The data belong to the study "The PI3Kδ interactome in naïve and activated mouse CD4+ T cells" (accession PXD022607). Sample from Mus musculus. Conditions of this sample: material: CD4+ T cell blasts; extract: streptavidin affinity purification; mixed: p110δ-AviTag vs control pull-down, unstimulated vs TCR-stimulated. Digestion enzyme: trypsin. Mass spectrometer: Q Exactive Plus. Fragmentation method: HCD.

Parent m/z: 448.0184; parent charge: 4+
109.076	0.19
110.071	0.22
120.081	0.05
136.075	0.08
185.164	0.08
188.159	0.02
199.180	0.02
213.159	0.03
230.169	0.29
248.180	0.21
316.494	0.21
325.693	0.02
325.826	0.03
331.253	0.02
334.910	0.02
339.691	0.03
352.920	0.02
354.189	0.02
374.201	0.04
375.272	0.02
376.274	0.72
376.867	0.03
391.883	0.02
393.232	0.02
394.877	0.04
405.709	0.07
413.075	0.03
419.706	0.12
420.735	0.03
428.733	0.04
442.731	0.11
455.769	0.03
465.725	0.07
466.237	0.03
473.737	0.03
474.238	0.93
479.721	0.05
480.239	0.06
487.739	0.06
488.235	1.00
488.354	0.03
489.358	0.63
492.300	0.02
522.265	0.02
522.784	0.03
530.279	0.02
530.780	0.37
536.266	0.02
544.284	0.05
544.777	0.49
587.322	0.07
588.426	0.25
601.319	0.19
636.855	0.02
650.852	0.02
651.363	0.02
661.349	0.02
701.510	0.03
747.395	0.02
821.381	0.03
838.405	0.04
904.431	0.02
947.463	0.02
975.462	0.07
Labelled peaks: 110.071 [imm. H], 136.075 [imm. Y], 185.164 [internal-LV-CO], 213.159 [internal-LV], 230.169 [tag ion], 325.826 [b5^3], 339.691 [b3^2], 376.274 [y1], 393.232 [b1], 419.706 [b4^2], 479.721 [b5-NH3^2], 488.235 [b5^2], 489.358 [y2], 536.266 [b6-NH3^2], 544.777 [b6^2], 588.426 [y3], 601.319 [b7^2], 650.852 [b8^2], 661.349 [b3-NH3], 701.510 [y4], 821.381 [b4-NH3], 838.405 [b4], 947.463 [a5], 975.462 [b5]
Assignment: (tmt)-YREC(cam)HLLVLK(tmt)
Estimated probability: 99%
PTMs: a TMT 6/10/11-plex tag on the N-terminus, carbamidomethylation on C4 and a TMT 6/10/11-plex tag on K10; Elemental formula: C76[13C]8H139N19[15N]2O19S; Precursor error: -2.3 ppm; Measured neutral mass: 1788.044 Da